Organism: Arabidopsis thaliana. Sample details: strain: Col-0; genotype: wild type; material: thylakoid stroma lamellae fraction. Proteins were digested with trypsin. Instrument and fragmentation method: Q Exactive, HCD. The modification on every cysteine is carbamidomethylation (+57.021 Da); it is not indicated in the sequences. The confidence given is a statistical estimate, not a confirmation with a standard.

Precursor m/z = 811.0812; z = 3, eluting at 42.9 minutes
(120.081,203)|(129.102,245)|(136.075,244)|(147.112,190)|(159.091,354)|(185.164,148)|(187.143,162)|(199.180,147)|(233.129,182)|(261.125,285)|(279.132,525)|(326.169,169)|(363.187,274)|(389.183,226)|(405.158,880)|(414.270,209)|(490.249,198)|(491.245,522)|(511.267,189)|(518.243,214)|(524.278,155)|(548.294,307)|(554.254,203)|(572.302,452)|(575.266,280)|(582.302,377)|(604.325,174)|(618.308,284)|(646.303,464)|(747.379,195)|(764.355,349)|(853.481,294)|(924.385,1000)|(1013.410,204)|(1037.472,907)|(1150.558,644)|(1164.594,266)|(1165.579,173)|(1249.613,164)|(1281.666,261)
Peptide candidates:
#1 KDSIQPALGNASVIICCIGASEK (confidence 99%)
Modifications: only the fixed ones
Elemental formula: C102H175N29O35S2
Error: -1.2 ppm
Share of listed intensity explained: 50%
Bonds covered: 12 of 22
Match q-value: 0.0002
Residues the ladder does not order: K1-Q5, P6-L8, G9-A11, G19-A20, S21-E22
Fragment ions: 129.102: y1-H2O; 147.112: y1; 363.187: y3; 491.245: y5; 524.278: internal PALGNA; 548.294: b11²⁺; 572.302: b5; 604.325: y6; 764.355: y7; 853.481: b8; 924.385: y8; 1037.472: y9; 1150.558: y10; 1164.594: b12-H2O; 1165.579: b12-NH3; 1249.613: y11; 1281.666: b13